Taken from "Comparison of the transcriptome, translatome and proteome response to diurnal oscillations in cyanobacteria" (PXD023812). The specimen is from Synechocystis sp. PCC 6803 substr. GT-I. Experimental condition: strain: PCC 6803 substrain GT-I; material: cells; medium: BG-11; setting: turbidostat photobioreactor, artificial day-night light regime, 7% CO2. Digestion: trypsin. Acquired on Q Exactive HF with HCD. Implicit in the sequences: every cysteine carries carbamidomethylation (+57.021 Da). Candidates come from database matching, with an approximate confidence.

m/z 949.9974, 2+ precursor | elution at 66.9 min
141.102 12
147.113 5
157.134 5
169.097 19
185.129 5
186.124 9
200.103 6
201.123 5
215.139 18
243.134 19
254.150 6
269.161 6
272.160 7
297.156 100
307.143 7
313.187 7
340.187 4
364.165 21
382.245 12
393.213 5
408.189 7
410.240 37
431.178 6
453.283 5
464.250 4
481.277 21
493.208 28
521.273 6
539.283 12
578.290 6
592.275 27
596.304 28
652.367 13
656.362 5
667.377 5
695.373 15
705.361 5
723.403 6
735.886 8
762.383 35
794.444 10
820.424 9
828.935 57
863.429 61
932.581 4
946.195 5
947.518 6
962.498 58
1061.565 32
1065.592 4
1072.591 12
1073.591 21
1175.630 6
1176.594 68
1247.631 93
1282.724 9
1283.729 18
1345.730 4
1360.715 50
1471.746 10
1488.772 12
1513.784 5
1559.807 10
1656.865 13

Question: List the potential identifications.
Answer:
1. LEPAQLADVVTGIVEGCK	very strong

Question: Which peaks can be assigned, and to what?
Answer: {"internal-PAQ": 297.156, "y12": 1247.631, "y11": 1176.594, "y8": 863.429, "y9": 962.498, "y16++": 828.935, "y13": 1360.715, "internal-PAQL": 410.240, "y7": 762.383, "y10": 1061.565, "internal-PAQLAD": 596.304, "y4": 493.208, "y5": 592.275, "y3": 364.165, "internal-PAQLA": 481.277, "internal-PA": 169.097, "b2": 243.134, "a2": 215.139, "b6": 652.367, "y16": 1656.865, "b5": 539.283, "internal-PA-CO": 141.102, "y14": 1488.772, "y14-NH3": 1471.746, "y15": 1559.807, "b8-H2O": 820.424, "y14-H2O++": 735.886, "internal-AQL": 313.187, "internal-TGI": 272.160, "y2": 307.143, "internal-AQ": 200.103, "b7": 723.403, "internal-TGI-H2O": 254.150, "b5-H2O": 521.273, "internal-LA": 185.129, "y6": 705.361, "b4-H2O": 393.213, "internal-VT": 201.123, "internal-LA-CO": 157.134, "y1": 147.113, "b3": 340.187}

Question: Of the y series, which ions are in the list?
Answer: y1, y2, y3, y4, y5, y6, y7, y8, y9, y10, y11, y12, y13, y14, y15 and y16.

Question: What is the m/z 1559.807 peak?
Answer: For m/z 1559.807, the assignment is y15: the last 15 residues (AQLADVVTGIVEGCK), charge 1+.

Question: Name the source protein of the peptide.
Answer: Phosphoribosylformylglycinamidine cyclo-ligase (purM, Q55422), residues 108 to 125.